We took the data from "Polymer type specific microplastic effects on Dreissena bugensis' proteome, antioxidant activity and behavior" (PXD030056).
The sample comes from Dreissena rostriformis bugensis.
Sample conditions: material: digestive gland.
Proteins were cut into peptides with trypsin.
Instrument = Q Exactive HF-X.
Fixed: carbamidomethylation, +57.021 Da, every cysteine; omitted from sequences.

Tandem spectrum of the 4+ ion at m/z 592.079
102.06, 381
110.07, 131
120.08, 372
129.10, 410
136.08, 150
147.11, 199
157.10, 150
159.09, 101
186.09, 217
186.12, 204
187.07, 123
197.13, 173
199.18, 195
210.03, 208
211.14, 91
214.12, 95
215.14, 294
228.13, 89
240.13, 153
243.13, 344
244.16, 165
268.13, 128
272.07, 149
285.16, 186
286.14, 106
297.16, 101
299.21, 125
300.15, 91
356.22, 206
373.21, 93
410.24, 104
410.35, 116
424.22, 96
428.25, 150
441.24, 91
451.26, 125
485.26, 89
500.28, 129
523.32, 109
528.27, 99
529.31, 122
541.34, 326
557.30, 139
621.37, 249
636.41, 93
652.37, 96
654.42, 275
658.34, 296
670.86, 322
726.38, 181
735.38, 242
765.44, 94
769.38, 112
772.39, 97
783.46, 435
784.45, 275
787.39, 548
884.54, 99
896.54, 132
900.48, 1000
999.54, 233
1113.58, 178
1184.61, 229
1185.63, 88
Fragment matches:
102.06  imm. E
129.10  y1-H2O
147.11  y1
157.10  internal-GV
186.09  internal-AN
186.12  b2
187.07  internal-EG
214.12  internal-NV
215.14  internal-IE-CO
228.13  internal-GVA
243.13  internal-IE
268.13  internal-EGV-H2O
285.16  internal-VAN
286.14  internal-EGV
299.21  b3
300.15  internal-IEG
356.22  internal-IEL
373.21  y3
410.24  b4-H2O
428.25  b4
485.26  internal-ELLE
500.28  y8^2
523.32  b5-H2O
529.31  y4
541.34  b5
557.30  y9^2
636.41  b6-H2O
654.42  b6
658.34  y5
670.86  y12^2
726.38  y13-H2O^2
735.38  y13^2
765.44  b7-H2O
769.38  y6-H2O
783.46  b7
787.39  y6
896.54  b8
900.48  y7
999.54  y8
1113.58  y9
1184.61  y10
Suggested sequence: GKIELLEIEGVANVIEERPEK
Conf.: 99%
Theoretical neutral mass: 2364.2900 Da
Cleavages seen: 17 of 20
Protein: Uncharacterized protein (DPMN_166869, A0A9D4IUJ2)
Measured neutral mass: 2364.287 Da
Order not fixed by the main ion series: G1-K2, G10-V11, P19-E20